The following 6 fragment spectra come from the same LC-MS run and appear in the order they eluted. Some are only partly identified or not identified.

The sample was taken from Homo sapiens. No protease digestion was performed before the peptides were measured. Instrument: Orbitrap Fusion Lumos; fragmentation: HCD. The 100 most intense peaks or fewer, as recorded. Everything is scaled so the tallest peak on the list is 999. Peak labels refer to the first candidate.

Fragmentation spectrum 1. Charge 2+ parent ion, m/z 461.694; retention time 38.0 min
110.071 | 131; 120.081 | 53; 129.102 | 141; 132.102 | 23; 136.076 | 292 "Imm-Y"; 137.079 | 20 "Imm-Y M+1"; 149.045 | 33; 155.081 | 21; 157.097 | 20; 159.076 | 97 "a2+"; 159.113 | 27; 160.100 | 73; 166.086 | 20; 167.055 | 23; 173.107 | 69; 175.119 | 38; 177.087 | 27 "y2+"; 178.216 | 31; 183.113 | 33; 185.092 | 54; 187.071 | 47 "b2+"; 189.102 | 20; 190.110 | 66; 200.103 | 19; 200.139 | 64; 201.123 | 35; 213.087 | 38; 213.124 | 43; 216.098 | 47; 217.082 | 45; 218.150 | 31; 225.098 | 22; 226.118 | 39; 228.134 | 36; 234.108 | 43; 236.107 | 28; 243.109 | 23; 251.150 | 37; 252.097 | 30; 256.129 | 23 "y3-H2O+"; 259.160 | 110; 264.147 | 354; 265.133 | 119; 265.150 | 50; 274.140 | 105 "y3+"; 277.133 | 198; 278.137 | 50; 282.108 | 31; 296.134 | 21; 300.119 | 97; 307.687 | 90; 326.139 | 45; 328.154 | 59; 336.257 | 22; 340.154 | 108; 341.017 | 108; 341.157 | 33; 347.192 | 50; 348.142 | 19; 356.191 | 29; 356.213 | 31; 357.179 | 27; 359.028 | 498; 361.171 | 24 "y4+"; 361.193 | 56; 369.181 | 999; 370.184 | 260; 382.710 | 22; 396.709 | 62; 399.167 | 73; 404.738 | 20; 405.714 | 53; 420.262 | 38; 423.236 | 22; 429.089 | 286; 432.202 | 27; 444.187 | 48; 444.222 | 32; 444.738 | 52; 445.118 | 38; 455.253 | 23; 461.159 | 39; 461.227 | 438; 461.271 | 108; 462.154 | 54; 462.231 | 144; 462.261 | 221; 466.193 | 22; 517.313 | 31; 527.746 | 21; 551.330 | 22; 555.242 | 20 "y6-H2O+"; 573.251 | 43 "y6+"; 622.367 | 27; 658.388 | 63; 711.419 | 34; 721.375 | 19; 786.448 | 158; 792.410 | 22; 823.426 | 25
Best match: DAYPDSPSA - 90%

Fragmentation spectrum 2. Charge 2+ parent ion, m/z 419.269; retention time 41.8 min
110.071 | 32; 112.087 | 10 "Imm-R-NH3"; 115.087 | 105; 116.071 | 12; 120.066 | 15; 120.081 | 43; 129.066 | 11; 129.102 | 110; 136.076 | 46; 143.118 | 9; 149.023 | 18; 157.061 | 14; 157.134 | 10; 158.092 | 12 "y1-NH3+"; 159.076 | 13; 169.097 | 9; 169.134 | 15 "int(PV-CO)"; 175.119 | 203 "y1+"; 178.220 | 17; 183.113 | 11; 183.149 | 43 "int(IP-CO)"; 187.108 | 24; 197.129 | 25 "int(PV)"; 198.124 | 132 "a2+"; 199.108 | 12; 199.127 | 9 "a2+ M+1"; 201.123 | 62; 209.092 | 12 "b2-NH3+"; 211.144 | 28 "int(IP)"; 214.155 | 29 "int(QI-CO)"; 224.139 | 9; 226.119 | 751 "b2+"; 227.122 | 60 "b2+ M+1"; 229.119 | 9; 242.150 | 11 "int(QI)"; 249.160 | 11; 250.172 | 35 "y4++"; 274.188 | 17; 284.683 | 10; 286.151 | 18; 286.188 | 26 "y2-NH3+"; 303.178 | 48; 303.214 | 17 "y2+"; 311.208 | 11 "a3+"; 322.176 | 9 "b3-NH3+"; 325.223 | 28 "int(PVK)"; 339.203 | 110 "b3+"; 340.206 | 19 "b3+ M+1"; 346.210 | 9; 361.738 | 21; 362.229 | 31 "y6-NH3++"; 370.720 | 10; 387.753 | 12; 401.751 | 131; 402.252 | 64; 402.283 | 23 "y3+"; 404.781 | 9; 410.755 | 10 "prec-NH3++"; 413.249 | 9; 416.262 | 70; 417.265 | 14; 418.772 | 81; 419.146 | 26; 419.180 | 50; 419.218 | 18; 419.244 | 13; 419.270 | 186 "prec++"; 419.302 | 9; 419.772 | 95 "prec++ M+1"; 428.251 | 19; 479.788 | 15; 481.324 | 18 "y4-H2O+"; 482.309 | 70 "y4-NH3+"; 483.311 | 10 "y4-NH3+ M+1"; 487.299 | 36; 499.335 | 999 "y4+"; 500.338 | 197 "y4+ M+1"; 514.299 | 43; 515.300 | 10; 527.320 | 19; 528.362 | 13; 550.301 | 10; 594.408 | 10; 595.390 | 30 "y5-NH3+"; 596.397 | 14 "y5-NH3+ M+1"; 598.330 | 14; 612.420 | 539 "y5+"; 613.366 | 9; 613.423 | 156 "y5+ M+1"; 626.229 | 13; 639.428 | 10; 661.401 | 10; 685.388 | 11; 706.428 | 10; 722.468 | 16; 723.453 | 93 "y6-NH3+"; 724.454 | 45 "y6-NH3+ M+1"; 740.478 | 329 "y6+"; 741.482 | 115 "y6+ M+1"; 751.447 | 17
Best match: PQIPVKR - 90%

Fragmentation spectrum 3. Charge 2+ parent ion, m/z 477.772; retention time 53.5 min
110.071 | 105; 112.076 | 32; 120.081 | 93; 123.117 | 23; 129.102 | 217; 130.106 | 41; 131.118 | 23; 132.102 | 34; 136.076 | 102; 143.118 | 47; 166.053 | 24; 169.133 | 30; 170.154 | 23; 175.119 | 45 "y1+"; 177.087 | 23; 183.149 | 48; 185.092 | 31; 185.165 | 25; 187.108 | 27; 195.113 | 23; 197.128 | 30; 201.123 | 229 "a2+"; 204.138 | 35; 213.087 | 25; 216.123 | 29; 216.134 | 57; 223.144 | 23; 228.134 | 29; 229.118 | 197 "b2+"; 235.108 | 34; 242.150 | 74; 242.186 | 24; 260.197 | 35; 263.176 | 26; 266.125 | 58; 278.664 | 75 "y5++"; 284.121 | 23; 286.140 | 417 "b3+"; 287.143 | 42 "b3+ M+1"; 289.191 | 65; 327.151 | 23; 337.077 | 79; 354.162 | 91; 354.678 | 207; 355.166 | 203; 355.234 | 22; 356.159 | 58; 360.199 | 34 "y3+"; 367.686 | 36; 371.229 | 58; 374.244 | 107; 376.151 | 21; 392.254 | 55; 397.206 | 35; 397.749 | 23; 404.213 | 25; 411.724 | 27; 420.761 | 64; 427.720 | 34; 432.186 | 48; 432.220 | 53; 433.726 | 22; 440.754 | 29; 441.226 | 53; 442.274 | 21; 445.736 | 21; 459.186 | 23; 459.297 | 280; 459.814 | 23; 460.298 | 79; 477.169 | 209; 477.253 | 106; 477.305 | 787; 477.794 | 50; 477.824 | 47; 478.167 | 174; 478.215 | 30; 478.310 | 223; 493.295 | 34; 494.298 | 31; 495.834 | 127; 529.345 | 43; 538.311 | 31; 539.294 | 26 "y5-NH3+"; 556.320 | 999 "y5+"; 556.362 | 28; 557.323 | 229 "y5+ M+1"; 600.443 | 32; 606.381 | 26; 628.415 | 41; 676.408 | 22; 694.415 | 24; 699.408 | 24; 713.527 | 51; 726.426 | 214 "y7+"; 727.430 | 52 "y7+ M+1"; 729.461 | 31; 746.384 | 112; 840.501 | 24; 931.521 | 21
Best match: DLGIPVGQR - 75%; something unlisted - 25%

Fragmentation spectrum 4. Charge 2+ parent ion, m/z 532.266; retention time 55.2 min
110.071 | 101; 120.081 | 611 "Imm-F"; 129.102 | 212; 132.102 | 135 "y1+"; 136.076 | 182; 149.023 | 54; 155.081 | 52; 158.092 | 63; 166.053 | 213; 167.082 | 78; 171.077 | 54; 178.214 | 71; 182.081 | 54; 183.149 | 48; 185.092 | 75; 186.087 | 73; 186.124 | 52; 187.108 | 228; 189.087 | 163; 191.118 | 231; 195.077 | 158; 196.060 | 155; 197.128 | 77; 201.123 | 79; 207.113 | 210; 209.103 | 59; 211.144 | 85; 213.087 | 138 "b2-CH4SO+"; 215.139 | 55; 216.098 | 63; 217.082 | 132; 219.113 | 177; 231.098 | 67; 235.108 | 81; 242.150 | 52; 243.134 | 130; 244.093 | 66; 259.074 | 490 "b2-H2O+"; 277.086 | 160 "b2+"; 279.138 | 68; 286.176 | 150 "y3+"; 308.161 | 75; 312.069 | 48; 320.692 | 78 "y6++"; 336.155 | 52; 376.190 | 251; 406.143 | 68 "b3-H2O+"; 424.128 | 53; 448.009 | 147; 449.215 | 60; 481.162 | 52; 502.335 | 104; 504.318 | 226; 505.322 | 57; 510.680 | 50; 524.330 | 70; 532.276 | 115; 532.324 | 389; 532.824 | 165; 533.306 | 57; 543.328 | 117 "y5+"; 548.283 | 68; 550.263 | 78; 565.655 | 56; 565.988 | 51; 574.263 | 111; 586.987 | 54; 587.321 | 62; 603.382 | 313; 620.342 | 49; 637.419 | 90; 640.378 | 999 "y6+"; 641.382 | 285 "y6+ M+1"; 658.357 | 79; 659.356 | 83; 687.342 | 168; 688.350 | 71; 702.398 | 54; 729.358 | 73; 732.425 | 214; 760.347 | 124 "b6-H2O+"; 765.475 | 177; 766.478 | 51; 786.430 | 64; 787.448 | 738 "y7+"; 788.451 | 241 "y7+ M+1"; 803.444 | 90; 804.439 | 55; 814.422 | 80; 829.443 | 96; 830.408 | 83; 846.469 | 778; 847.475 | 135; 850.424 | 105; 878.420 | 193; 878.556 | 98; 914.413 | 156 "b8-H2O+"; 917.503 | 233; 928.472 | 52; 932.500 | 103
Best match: EM[Oxidation]FPRTPGI - 95%

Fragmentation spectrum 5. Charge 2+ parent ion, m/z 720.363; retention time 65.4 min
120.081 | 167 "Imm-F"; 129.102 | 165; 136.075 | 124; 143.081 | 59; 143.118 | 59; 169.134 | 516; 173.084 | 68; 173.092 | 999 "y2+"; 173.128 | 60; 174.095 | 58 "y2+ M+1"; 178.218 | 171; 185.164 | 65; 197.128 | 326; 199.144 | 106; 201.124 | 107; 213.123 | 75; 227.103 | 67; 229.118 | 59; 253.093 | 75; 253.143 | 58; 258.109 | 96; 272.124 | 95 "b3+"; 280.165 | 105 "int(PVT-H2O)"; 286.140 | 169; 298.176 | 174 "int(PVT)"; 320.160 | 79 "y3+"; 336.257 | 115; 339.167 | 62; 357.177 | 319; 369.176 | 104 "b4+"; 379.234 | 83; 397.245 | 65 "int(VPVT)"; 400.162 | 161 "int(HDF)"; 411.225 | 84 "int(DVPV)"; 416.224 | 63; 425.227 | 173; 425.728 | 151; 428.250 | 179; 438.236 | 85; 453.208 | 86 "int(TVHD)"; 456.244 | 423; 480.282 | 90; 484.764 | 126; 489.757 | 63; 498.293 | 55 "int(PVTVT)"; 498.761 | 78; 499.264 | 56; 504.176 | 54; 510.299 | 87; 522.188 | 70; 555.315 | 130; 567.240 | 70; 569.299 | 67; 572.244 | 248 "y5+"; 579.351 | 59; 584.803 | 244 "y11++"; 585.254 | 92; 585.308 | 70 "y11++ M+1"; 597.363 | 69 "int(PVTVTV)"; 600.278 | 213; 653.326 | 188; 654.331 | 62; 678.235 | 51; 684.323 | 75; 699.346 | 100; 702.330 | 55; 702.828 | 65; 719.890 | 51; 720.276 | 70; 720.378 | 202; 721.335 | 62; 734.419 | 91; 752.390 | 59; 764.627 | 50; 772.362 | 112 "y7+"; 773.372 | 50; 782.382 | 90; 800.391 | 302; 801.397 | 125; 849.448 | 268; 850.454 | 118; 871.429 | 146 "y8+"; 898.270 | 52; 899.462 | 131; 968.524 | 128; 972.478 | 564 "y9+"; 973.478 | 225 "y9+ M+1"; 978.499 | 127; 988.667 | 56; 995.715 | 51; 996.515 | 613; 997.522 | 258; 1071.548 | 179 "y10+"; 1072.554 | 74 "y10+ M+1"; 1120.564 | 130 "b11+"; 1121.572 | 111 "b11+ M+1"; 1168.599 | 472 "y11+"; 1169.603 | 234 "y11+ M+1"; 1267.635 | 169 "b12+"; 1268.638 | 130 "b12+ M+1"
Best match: GDVPVTVTVHDFPG - 99%

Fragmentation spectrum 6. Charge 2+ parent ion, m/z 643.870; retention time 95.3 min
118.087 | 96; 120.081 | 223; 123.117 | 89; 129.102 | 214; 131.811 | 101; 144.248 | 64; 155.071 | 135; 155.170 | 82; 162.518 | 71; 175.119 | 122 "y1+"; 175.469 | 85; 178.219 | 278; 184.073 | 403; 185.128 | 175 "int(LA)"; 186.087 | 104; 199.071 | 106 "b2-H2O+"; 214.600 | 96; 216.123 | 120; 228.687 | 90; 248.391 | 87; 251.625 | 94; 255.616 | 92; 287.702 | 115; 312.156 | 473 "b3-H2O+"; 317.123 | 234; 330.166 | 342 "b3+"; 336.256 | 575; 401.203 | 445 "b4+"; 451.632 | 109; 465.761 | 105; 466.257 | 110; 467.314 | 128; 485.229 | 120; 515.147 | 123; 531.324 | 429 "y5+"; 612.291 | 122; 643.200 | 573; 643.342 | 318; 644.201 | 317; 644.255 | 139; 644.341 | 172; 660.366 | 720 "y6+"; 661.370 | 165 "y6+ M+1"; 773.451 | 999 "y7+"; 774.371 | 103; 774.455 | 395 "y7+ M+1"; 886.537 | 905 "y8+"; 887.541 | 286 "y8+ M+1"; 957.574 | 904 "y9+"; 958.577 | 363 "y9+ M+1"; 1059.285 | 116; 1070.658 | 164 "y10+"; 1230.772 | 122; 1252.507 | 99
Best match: DTLALLEGLVSR - 99%